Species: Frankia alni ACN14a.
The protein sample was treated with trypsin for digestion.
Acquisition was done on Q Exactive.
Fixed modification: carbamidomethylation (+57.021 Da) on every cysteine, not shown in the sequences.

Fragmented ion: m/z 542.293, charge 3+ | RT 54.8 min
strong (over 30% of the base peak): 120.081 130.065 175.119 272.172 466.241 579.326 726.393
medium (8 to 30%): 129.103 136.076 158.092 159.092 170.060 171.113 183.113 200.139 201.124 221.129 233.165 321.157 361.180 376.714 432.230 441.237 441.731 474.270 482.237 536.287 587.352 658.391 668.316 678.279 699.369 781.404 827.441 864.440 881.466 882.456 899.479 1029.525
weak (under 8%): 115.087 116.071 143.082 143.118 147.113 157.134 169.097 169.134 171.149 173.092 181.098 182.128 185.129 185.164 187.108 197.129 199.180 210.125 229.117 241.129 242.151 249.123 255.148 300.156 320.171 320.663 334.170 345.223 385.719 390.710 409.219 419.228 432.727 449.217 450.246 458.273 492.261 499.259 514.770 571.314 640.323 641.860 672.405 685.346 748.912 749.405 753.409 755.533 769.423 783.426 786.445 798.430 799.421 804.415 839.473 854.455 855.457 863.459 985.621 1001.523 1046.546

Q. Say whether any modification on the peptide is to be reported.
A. Modifications to report: none.

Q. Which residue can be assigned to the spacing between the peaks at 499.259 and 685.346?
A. For a gap of 186.087, the match is tryptophan (W), with residue mass 186.079.

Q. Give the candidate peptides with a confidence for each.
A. QVDRWLTFLGAYR
Confidence: very strong
Competing matches: nothing close

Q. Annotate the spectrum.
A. 175.119 y1; 409.219 y3; 466.241 y4; 579.326 y5; 726.393 y6; 827.441 y7; 641.860 y10++; 699.369 y11++; 748.912 y12++; 499.259 b4; 685.346 b5; 798.430 b6; 899.479 b7; 450.246 b7++; 1046.546 b8; 158.092 y1-NH3; 320.171 y2-H2O; 321.157 y2-NH3; 449.217 y4-NH3; 210.125 b2-H2O; 482.237 b4-NH3; 241.129 b4-H2O++; 668.316 b5-NH3; 334.170 b5-H2O++; 781.404 b6-NH3; 390.710 b6-H2O++; 881.466 b7-H2O; 882.456 b7-NH3; 441.237 b7-H2O++; 441.731 b7-NH3++; 1029.525 b8-NH3; 514.770 b8-H2O++; 571.314 b9-H2O++; 200.139 a2; 536.287 precursor-H2O+++; 221.129 internal TF-CO; 249.123 internal TF; 419.228 internal TFLG; 120.081 imm. F; 136.076 imm. Y; 159.092 imm. W
Likely interfering peptide: IGAHLAYLQALLGER (3+, m/z 542.31): 171.113 b2; 242.151 b3; 474.270 y4; 587.352 y5; 658.391 y6; 786.445 y7; 839.473 b8